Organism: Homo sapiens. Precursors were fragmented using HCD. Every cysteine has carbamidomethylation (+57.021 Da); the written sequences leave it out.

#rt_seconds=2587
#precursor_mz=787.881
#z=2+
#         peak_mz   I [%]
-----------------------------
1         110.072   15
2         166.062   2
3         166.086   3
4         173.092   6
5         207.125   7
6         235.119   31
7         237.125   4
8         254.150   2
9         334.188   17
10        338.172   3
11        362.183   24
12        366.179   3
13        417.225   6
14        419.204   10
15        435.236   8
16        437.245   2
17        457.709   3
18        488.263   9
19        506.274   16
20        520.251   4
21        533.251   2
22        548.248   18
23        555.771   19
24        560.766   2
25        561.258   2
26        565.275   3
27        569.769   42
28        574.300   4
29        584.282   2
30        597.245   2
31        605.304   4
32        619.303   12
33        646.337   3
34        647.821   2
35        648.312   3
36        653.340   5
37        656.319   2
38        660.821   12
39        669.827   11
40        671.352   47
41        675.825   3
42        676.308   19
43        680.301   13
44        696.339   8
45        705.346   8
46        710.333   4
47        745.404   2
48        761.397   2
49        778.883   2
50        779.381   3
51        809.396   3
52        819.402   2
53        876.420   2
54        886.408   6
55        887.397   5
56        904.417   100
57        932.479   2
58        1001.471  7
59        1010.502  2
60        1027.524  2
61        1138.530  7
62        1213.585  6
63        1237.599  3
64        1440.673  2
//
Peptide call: [Gln->pyro-Glu]-QIHGEQLDPHVTAF [secure]
Formula: C71H103N19O22; Monoisotopic mass: 1573.7525 Da; Intensity explained: 84%; Cleavages seen: 11 of 13; Source protein: Oncostatin-M-specific receptor subunit beta (OSMR, Q99650); Position in protein: 185-198; Measured neutral mass: 1573.747 Da; Order taken from the database: Q1-I2, L7-D8
Peaks accounted for:
904.417,b8
671.352,y6
569.769,b10^2
235.119,int PH
362.183,b3
676.308,b6
548.248,b5
334.188,a3
506.274,int PHVTA
110.072,H immonium
619.303,b11^2
660.821,b12-H2O^2
669.827,b12^2
419.204,b4
435.236,int PHVT
696.339,b13-H2O^2
705.346,b13^2
1138.530,b10
1001.471,b9
207.125,int PH-CO
173.092,int TA
1213.585,y11
886.408,b8-H2O
887.397,b8-NH3
653.340,y6-H2O
574.300,y5
520.251,a5
237.125,y2
1237.599,b11
779.381,prec-H2O^2 M+1
648.312,a6
166.086,y1
338.172,y3
675.825,y12^2
876.420,a8
437.245,y4
778.883,prec-H2O^2
1027.524,y9
1010.502,y9-NH3
561.258,b10-NH3^2
560.766,b10-H2O^2